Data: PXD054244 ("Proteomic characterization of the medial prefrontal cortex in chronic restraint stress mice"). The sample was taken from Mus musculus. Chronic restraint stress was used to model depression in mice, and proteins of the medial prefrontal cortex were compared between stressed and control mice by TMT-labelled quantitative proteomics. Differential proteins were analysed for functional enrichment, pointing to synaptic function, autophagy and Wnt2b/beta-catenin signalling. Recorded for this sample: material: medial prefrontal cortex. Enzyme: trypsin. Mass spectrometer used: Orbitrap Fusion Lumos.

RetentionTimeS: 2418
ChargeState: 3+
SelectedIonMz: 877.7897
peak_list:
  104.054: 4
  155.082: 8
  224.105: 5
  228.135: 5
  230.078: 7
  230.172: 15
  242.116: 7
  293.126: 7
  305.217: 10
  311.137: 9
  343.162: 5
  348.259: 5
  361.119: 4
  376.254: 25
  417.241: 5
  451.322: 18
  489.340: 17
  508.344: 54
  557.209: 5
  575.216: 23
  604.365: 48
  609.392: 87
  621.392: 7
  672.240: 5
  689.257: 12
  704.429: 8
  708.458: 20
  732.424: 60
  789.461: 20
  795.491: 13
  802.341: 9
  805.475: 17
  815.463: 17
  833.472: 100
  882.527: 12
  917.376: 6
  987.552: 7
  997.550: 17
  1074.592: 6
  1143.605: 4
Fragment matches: 104.054: Imm-M, 155.082: internal-PG, 224.105: internal-PGS-H2O, 228.135: internal-NL, 230.078: internal-DN, 242.116: internal-PGS, 305.217: cleaved tag, 343.162: internal-DNL, 348.259: a1, 361.119: internal-MDN, 376.254: b1, 451.322: y1, 489.340: b2, 508.344: y2, 575.216: internal-PGSSMD, 604.365: b3, 609.392: y3, 704.429: a4, 708.458: y4, 732.424: b4, 795.491: y5, 805.475: a5, 815.463: b5-H2O, 833.472: b5, 882.527: y6, 987.552: b7, 997.550: y7, 1074.592: b8, 1143.605: b9-H2O
Putative IDs:
1. [TMTpro]-ALDQTPGSSMDNLDSSVTGK[TMTpro] [0.99]
Modifications: a TMTpro tag on the N-terminus and a TMTpro tag on K20
Matched intensity: 86%
Bonds covered: 14 of 19
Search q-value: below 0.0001
Protein's organism: Mus musculus
Precursor neutral mass: 2630.347 Da
Stretches of unproven order: P6-G7, S9-L13